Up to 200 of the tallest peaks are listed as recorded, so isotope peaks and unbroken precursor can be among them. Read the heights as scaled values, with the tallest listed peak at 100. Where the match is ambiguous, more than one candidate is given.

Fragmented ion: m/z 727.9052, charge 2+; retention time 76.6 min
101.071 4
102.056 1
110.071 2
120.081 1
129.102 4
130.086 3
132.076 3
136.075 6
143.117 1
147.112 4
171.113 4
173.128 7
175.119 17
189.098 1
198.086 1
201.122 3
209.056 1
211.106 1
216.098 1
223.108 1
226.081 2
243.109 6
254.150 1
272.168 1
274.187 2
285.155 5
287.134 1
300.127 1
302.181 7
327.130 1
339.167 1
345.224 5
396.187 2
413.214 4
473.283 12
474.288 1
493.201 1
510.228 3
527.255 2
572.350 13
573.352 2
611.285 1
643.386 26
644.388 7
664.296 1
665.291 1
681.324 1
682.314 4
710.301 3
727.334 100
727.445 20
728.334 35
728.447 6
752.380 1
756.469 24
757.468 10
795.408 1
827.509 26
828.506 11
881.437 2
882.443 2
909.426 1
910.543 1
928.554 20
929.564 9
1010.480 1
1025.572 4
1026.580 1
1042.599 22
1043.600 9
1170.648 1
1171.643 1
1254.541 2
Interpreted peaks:
y1 +R: 175.119
y2 +V: 274.187
y3 +A: 345.224
y4 +Q: 473.283
y5 +V: 572.350
y6 +A: 643.386
y7 +L: 756.469
y8 +A: 827.509
y9 +T: 928.554
y10 +N: 1042.599
y11 +Q: 1170.648
b2 +LG: 171.113
b3 +N: 285.155
b4 +Q: 413.214
b5 +N: 527.255
y9-H2O: 910.543
y10-NH3: 1025.572
b4-NH3: 396.187
b5-NH3: 510.228
b7-H2O: 681.324
b7-NH3: 682.314
a2: 143.117
int(NT-H2O): 198.086
int(NT): 216.098
int(NQ): 243.109
int(NTA): 287.134
int(GNQ): 300.127
Q immonium: 101.071
y4 iso1: 474.288
y5 iso1: 573.352
y6 iso1: 644.388
y7 iso1: 757.468
y8 iso1: 828.506
y9 iso1: 929.564
y10-NH3 iso1: 1026.580
y10 iso1: 1043.600
y11 iso1: 1171.643
Best match: LGNQNTALAVQAVR
Confidence in the match: confident
Mods: none
Calculated mass: 1453.8001 Da
Error: -2.9 ppm
Explained intensity: 54%
Bond coverage: 12 of 13
Protein match: Arf-GAP with GTPase, ANK repeat and PH domain-containing protein 3 (Agap3, Q8VHH5)
Location: 655-668
Organism: Mus musculus

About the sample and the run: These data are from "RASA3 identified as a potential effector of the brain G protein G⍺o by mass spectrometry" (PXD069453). Organism(s): Mus musculus. The sample: material: whole brain lysate immunoprecipitate; treatment: anti-Gαo IP, GTPγS; dose: 100 µM nucleotide; extract: gel plug in-gel tryptic digest. Cleaved with trypsin. Source instrument: Q Exactive Plus.